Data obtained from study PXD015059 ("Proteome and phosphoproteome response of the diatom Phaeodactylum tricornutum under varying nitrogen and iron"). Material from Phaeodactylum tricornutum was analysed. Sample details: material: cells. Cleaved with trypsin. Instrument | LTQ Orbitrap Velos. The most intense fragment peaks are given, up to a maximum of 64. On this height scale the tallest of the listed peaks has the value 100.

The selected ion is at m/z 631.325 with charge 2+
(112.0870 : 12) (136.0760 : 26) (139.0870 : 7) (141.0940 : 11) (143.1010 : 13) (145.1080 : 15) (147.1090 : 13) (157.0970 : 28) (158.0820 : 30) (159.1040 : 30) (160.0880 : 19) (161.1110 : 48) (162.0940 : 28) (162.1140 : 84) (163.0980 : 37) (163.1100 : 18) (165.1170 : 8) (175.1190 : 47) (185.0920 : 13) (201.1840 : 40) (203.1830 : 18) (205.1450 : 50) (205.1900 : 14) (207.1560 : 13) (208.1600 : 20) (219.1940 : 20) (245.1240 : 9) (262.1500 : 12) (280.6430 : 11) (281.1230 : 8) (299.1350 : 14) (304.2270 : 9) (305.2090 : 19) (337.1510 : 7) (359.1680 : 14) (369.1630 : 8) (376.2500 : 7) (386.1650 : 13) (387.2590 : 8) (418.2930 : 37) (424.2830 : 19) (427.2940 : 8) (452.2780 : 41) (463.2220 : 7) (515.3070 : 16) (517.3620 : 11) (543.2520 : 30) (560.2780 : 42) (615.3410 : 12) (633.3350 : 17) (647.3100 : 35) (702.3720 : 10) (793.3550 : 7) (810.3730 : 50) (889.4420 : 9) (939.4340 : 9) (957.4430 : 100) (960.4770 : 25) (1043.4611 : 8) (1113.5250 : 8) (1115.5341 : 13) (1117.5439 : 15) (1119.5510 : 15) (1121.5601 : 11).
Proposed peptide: (+304.21)-FYSPSNSR
Estimated probability: 99%
Other contenders: none found
Formula: C49[13C]7H84N15[15N]O17
Intensity explained: 31%
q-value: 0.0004
Interpreted peaks: 112.0870 (R-NH3 immonium); 136.0760 (Y immonium); 175.1190 (y1); 245.1240 (y2-NH3); 262.1500 (y2); 280.6430 (y5²⁺); 281.1230 (PSN-H2O internal); 299.1350 (PSN internal); 359.1680 (y3-NH3); 386.1650 (SPSN internal); 424.2830 (a1); 452.2780 (b1); 463.2220 (y4); 543.2520 (y5-NH3); 560.2780 (y5); 615.3410 (b2); 647.3100 (y6); 702.3720 (b3); 793.3550 (y7-NH3); 810.3730 (y7)